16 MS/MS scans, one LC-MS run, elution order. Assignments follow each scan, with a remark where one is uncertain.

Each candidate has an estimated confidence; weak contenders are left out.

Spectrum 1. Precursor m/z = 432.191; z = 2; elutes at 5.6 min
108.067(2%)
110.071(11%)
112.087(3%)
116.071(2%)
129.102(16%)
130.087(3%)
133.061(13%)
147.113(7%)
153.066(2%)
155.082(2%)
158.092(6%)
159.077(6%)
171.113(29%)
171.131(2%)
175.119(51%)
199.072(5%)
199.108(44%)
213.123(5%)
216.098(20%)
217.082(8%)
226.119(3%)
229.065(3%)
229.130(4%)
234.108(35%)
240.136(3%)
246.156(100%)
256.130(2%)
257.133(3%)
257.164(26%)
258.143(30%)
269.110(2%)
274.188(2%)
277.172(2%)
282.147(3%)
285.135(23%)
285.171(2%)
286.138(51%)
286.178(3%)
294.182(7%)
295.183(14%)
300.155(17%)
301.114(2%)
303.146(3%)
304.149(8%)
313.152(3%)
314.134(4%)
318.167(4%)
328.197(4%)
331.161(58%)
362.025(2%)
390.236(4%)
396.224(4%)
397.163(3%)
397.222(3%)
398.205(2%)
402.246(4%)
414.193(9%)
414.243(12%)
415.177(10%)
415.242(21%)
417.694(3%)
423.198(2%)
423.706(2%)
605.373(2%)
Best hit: unidentified
Observed mass: 862.367 Da

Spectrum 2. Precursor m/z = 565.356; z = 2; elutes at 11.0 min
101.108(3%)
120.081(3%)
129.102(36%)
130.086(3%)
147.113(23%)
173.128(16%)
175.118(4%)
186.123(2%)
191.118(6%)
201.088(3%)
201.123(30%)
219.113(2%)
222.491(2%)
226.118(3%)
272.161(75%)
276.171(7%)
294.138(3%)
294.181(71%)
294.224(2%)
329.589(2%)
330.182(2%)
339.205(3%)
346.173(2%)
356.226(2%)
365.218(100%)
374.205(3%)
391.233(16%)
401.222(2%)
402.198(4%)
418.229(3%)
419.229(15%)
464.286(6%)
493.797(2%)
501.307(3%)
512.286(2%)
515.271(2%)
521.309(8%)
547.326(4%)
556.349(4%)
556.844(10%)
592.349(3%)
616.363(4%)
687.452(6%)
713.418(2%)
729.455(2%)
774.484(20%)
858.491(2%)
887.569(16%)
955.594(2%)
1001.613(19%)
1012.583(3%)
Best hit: KNLSGTILKR (90%)
Modified residues: none
Chemical formula: C49H92N16O14
Backbone bonds with an ion: 5 of 9
Protein match: nucleoside-diphosphate kinase (Amuc_1580, B2ULL3)
Observed mass: 1128.697 Da
Residues the ladder does not order: G5-K9
Interpreted peaks:
| m/z | ion |
|---|---|
| 774.484 | y7 |
| 1001.613 | y9 |
| 887.569 | y8 |
| 556.844 | precursor-NH3^2+ |
| 687.452 | y6 |
| 556.349 | precursor-H2O^2+ |
| 175.118 | y1 |
| 226.118 | b2-NH3 |
| 339.205 | b3-NH3 |
| 101.108 | a1 |
| 501.307 | y9^2+ |
| 955.594 | b9 |
| 356.226 | b3 |
Probable co-eluting peptide: SGKEIVVKAEA (2+, m/z 565.83): b4 402.198, y4 418.229, y6 616.363, b7 713.418, y7 729.455, y8 858.491

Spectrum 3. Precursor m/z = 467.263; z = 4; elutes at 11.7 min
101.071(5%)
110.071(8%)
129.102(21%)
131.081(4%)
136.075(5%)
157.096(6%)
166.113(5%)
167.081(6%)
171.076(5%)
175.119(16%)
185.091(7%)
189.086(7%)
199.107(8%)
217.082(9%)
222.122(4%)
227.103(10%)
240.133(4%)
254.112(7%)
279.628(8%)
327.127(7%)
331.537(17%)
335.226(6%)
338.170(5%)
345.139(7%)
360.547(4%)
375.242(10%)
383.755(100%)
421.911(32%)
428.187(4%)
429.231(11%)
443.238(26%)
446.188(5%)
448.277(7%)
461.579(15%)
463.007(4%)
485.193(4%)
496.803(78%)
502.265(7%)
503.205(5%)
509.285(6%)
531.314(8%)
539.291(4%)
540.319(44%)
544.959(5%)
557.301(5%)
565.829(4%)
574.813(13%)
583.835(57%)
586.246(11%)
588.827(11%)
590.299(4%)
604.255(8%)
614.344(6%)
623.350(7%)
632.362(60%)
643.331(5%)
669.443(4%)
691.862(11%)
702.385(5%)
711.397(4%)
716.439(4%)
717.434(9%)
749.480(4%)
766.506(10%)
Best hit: EKILPHMHLVEHARR (70%); or anything else (30%)
Observed mass: 1865.023 Da
Interpreted peaks:
| m/z | ion |
|---|---|
| 443.238 | b11^3+ |
| 175.119 | y1 |
| 461.579 | y11^3+ |
| 574.813 | y9^2+ |
| 429.231 | y10^3+ |
| 691.862 | y11^2+ |
| 110.071 | immonium H |
| 509.285 | y8^2+ |
| 166.113 | y2^2+ |
| 643.331 | y10^2+ |
| 240.133 | b2-H2O |
| 463.007 | precursor-NH3^4+ |

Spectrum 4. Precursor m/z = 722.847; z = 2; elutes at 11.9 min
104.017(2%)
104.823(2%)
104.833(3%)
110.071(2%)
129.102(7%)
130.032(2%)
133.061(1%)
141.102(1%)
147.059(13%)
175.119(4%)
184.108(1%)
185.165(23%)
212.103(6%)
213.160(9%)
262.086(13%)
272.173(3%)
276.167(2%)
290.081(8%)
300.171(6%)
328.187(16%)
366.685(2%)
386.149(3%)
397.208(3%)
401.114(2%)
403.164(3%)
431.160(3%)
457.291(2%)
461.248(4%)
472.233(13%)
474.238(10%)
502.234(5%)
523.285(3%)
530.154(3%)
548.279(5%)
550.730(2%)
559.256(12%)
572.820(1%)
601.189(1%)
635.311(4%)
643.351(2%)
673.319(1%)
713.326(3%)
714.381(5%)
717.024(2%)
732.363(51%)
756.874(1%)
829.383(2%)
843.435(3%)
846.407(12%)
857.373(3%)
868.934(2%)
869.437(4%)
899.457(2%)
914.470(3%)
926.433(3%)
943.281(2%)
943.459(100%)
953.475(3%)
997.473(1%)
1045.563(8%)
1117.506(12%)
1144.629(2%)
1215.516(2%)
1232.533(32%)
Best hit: unknown
Observed mass: 1443.679 Da

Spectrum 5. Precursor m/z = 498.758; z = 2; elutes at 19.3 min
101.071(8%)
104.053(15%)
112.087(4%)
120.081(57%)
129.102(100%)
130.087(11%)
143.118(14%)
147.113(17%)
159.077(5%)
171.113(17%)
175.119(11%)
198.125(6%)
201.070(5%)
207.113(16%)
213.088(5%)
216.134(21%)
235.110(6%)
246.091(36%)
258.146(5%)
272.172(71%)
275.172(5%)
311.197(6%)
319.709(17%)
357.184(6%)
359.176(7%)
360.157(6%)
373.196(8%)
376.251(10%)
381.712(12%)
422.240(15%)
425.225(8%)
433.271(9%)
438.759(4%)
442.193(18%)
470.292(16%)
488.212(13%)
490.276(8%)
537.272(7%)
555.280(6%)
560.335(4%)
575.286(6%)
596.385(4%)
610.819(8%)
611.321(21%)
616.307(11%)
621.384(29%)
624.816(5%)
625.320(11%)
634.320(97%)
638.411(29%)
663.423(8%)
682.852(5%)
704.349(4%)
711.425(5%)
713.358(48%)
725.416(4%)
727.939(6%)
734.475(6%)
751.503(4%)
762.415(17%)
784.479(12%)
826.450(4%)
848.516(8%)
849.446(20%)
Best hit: not identified
Observed mass: 995.501 Da

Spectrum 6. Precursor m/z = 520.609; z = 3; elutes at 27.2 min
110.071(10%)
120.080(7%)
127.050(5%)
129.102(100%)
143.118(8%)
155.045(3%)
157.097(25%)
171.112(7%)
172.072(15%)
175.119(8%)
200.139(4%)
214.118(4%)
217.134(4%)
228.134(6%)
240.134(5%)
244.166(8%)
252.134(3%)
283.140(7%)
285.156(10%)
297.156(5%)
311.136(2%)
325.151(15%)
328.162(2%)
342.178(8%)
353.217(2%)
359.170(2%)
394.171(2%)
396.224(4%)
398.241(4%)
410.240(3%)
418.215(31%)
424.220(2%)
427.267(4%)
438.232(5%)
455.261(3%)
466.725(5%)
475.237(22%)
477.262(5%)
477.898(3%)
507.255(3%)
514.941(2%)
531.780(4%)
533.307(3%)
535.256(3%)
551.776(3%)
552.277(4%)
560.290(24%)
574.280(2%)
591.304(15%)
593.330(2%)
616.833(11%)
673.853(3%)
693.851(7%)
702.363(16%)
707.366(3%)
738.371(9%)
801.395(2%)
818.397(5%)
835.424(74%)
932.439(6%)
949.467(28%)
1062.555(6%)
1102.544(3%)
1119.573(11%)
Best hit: no confident match
Observed mass: 1558.805 Da

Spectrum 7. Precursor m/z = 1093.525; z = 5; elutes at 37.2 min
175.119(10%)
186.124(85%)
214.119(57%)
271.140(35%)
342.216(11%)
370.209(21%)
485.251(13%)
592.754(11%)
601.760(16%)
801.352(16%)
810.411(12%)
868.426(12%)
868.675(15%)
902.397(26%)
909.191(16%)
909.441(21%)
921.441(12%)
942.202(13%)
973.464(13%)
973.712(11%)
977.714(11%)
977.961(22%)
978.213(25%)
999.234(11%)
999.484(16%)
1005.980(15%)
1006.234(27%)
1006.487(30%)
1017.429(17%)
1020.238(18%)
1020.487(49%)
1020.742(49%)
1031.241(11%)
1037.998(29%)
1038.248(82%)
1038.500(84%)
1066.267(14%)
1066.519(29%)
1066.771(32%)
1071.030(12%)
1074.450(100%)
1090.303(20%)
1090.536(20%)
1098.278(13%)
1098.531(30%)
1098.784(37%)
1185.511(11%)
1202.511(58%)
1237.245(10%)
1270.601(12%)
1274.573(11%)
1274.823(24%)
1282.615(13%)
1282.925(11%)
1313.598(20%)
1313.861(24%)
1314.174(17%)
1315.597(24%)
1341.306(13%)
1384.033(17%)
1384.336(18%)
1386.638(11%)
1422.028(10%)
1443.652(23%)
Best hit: no reliable match
Observed mass: 5462.589 Da

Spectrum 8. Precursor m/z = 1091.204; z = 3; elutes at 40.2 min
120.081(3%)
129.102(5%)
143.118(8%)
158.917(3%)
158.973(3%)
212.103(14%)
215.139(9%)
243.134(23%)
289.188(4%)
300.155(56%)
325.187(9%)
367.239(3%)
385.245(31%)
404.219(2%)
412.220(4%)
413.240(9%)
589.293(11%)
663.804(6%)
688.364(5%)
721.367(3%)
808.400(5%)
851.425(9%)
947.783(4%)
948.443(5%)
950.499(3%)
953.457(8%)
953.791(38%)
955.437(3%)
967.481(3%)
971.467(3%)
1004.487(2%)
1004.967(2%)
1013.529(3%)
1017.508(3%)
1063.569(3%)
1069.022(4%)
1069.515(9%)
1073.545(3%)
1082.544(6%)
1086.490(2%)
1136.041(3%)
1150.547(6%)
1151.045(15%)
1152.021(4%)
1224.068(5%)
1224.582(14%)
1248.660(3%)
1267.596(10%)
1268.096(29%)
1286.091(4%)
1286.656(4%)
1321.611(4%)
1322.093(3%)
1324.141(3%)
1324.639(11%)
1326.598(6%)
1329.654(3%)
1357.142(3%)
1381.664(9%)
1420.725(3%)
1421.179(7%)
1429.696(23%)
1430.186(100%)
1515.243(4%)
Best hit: no confident match
Observed mass: 3270.590 Da

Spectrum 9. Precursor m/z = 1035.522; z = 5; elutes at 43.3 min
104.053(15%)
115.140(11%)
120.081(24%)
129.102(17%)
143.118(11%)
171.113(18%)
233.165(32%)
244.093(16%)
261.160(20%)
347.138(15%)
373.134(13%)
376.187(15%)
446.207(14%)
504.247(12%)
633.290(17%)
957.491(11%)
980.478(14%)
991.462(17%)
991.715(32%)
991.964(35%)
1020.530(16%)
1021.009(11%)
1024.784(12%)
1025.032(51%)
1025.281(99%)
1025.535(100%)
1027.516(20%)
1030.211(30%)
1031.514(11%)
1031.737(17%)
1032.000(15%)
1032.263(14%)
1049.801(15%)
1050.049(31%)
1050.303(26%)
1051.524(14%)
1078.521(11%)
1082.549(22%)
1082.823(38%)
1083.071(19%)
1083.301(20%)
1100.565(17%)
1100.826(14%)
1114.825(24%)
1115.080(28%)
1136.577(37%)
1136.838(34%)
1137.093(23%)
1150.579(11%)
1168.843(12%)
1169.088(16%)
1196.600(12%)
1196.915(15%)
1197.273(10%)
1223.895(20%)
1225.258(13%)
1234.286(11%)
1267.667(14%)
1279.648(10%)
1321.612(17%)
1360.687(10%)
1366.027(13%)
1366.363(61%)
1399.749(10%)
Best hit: unassigned
Observed mass: 5172.574 Da

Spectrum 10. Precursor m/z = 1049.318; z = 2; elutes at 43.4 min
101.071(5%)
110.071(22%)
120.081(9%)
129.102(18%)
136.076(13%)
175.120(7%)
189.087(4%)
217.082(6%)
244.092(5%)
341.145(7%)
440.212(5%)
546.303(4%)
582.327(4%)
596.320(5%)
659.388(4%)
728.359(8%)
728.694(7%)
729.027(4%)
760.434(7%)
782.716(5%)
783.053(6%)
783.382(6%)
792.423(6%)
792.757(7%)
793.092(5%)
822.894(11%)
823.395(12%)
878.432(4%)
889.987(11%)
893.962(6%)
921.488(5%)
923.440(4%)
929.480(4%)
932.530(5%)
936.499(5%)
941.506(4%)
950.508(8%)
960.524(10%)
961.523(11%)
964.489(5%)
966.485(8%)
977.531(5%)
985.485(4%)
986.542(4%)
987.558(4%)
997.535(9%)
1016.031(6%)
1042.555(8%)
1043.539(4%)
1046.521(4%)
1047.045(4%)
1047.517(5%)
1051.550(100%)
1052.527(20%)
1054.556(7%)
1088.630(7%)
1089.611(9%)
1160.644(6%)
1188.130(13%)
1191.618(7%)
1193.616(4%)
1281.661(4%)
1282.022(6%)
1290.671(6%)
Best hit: no peptide assigned
Observed mass: 2096.621 Da

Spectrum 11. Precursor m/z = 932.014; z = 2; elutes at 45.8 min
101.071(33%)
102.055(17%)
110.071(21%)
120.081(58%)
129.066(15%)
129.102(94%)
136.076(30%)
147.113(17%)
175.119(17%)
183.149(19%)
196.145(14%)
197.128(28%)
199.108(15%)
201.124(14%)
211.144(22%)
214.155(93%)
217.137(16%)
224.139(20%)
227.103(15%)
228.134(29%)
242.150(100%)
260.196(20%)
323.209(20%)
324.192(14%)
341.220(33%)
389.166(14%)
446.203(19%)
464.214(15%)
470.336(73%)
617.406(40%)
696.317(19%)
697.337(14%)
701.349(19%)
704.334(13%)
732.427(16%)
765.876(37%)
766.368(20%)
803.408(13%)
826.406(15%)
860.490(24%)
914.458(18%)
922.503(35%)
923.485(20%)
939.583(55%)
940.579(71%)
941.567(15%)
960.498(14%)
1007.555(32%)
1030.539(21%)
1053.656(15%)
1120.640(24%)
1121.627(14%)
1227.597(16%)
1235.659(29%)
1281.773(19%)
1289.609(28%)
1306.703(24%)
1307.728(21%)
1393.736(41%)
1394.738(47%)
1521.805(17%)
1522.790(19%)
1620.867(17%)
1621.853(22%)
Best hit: QIVQSADLFQDFPIIK isolated at M+1 (90%)
Modified residues: none
Chemical formula: C87H136N20O25
Backbone bonds with an ion: 13 of 15
Observed mass: 1862.013 Da (M+1 peak)
Residues the ladder does not order: Q1-I2, P13-I14
Interpreted peaks:
| m/z | ion |
|---|---|
| 242.150 | b2 |
| 129.102 | y1-H2O |
| 214.155 | a2 |
| 470.336 | y4 |
| 120.081 | immonium F |
| 1394.738 | y12 isotope |
| 1393.736 | y12 |
| 617.406 | y5 |
| 922.503 | precursor-H2O^2+ |
| 341.220 | b3 |
| 101.071 | a1 |
| 1007.555 | y8 |
| 1235.659 | y10 |
| 228.134 | internal VQ |
| 1120.640 | y9 |
| 860.490 | y7 |
| 1306.703 | y11 |
| 211.144 | internal PI |
| 224.139 | b2-H2O |
| 323.209 | b3-H2O |
| 260.196 | y2 |
| 183.149 | internal PI-CO |
| 1521.805 | y13 |
| 1620.867 | y14 |
| 147.113 | y1 |
| 732.427 | y6 |
| 1227.597 | b11-H2O |
| 324.192 | b3-NH3 |

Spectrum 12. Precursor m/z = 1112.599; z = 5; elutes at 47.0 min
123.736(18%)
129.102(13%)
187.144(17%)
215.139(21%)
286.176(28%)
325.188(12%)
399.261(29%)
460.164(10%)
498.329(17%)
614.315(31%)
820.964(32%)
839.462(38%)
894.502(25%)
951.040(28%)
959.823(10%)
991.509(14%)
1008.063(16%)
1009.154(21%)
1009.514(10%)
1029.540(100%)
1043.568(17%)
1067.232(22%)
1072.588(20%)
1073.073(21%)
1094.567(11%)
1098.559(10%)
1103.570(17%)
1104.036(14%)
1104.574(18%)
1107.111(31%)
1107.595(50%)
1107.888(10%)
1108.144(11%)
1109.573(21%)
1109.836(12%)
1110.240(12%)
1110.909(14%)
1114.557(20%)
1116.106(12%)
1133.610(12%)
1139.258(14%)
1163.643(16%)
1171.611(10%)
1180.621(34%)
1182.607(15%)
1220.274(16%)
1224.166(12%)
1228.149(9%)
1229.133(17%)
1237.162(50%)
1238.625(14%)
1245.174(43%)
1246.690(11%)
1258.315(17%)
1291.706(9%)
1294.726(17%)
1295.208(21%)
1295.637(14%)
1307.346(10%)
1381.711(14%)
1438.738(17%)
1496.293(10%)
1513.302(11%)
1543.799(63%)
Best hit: unidentified
Observed mass: 5557.959 Da

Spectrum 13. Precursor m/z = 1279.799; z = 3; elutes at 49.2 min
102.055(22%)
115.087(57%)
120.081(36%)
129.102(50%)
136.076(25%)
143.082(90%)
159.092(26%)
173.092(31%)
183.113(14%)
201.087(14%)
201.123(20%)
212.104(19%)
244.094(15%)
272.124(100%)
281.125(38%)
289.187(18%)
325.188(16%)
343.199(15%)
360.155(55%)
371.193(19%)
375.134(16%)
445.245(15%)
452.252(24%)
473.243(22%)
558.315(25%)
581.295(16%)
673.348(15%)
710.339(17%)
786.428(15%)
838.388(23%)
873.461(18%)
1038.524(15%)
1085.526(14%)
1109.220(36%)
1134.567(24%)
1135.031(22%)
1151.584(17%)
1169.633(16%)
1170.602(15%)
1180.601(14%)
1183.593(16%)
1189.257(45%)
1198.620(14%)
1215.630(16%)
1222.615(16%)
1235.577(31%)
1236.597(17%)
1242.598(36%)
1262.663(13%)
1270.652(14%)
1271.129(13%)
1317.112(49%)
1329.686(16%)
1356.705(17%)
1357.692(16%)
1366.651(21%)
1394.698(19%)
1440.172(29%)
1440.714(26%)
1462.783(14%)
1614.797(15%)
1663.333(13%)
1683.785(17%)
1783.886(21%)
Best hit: unassigned
Observed mass: 3836.375 Da

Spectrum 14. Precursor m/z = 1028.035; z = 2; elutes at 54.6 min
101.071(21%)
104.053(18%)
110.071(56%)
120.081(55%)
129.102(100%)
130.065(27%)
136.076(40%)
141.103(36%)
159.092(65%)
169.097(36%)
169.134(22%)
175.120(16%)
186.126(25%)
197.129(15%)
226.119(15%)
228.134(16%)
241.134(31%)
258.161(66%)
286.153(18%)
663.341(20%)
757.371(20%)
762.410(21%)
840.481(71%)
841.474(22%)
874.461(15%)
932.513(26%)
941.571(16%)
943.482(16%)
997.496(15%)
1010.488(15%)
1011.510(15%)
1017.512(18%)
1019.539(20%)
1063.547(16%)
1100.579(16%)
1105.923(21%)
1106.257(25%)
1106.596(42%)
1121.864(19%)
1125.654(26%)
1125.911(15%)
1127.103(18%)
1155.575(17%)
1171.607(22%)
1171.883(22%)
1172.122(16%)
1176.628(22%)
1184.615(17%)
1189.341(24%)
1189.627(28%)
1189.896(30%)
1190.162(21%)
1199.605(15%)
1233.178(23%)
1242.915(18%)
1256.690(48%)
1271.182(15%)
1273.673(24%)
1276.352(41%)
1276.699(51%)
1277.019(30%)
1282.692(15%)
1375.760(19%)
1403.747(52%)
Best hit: unassigned
Observed mass: 2054.055 Da

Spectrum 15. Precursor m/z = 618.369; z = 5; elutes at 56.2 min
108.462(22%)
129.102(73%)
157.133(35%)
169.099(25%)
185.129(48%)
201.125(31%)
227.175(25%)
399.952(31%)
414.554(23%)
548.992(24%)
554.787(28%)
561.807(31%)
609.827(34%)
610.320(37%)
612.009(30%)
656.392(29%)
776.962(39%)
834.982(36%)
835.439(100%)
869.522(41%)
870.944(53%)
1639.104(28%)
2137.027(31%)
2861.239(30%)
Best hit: no reliable match
Observed mass: 3086.809 Da

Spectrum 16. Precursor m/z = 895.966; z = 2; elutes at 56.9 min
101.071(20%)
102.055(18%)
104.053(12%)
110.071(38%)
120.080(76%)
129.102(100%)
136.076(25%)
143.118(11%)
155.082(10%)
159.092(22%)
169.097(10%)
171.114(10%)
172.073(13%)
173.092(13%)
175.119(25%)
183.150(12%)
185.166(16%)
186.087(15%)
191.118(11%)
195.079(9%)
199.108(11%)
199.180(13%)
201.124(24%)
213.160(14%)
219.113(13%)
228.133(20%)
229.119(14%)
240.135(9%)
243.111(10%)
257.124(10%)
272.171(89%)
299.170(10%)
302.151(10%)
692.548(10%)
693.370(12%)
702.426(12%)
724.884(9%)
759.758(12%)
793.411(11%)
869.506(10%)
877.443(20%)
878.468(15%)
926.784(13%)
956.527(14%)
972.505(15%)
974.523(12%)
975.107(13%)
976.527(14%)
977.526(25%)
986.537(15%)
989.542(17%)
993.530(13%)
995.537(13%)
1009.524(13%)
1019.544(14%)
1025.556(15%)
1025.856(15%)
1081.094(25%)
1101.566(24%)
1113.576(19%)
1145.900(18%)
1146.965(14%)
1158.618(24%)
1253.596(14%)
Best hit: no reliable match
Observed mass: 1789.917 Da

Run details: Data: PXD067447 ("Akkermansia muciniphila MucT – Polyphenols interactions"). The sample analysed here came from Akkermansia muciniphila ATCC BAA-835. The study examines how the gut bacterium Akkermansia muciniphila MucT adapts at the proteome level to dietary proanthocyanidins, with attention to iron acquisition and xenosiderophore uptake. Cultures were grown in basal medium with cranberry PACs, grape skin PACs, urolithin A or a vehicle control, in triplicate, and harvested after 12 and 21 hours. Recorded for this sample: strain: MucT (ATCC BAA-835); material: cells; medium: basal medium; treatment: vehicle control; time: 21 h. For digestion, trypsin was used. Run on Orbitrap Exploris 480, fragmented with HCD.